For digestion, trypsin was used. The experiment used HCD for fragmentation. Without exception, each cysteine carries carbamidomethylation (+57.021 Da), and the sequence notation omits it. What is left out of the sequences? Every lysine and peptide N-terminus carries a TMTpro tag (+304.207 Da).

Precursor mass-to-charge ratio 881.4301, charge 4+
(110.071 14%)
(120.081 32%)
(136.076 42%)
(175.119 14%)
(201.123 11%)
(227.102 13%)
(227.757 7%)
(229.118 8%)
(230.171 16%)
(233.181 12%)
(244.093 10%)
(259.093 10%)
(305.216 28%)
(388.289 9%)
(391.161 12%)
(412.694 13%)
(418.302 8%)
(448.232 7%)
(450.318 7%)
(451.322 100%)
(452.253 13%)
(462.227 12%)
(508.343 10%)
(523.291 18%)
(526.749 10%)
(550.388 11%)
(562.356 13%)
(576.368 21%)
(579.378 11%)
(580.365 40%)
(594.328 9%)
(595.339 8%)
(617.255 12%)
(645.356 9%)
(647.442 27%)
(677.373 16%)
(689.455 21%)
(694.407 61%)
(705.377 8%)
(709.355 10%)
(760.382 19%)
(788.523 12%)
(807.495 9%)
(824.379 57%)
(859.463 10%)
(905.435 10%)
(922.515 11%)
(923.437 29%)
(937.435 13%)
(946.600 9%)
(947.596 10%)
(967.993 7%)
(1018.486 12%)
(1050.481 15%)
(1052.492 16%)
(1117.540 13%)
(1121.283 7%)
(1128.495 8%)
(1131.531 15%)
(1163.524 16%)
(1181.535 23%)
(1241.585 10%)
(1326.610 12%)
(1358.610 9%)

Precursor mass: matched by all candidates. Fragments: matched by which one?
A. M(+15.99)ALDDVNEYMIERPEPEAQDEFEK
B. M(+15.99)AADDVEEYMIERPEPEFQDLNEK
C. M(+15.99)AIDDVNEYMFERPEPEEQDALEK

Option B, M(+15.99)AADDVEEYMIERPEPEFQDLNEK.

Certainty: 99%
Fragment ions: imm F = 120.081; imm Y = 136.076; VE-CO internal = 201.123; PE internal = 227.102; VE internal = 229.118; QD internal = 244.093; EE internal = 259.093; whole tag = 305.216; FQD internal = 391.161; y1 = 451.322; b1 = 452.253; b2 = 523.291; y2-H2O = 562.356; y2 = 580.365; b3 = 594.328; PEFQD internal = 617.255; b4-CH4SO = 645.356; y3-NH3 = 677.373; y3 = 694.407; b4 = 709.355; b5-CH4SO = 760.382; y4 = 807.495; b5 = 824.379; b6-H2O = 905.435; y5 = 922.515; b6 = 923.437; b13++ = 937.435; y13++ = 967.993; b15++ = 1050.481; b7 = 1052.492; b8-CH4SO = 1117.540; b17++ = 1163.524; b8 = 1181.535; b20++ = 1358.610